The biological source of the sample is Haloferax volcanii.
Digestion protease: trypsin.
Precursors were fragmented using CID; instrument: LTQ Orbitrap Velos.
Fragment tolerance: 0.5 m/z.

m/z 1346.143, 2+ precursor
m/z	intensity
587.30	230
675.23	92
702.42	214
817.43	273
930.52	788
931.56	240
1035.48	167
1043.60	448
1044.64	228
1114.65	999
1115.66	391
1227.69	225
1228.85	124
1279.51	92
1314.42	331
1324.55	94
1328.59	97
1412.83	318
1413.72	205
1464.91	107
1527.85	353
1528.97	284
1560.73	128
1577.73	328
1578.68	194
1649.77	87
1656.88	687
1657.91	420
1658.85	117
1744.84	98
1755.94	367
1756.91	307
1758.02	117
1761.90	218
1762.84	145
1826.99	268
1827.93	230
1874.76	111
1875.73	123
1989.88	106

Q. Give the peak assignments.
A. 1114.65 y10 | 930.52 y8 | 1656.88 y15 | 1043.60 y9 | 1657.91 y15+i | 1115.66 y10+i | 1755.94 y16 | 1527.85 y14 | 1577.73 b14 | 1412.83 y13 | 1756.91 y16+i | 1528.97 y14+i | 817.43 y7 | 1826.99 y17 | 931.56 y8+i | 587.30 y5 or b5-H2O | 1827.93 y17+i | 1044.64 y9+i | 1227.69 y11 | 1761.90 b16 | 702.42 y6 | 1413.72 y13+i | 1578.68 b14+i | 1035.48 b9 | 1762.84 b16+i | 1560.73 b14-NH3 | 1228.85 y11+i | 1989.88 b18 | 1744.84 b16-NH3 | 1279.51 b11

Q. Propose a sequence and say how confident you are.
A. VDENM[Oxidation]PYAVEDANIAILDDALEVR
Est. probability: 99%

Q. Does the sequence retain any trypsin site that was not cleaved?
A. None present.

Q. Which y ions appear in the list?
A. y6, y7, y8, y9, y10, y11, y13, y14, y15, y16 and y17.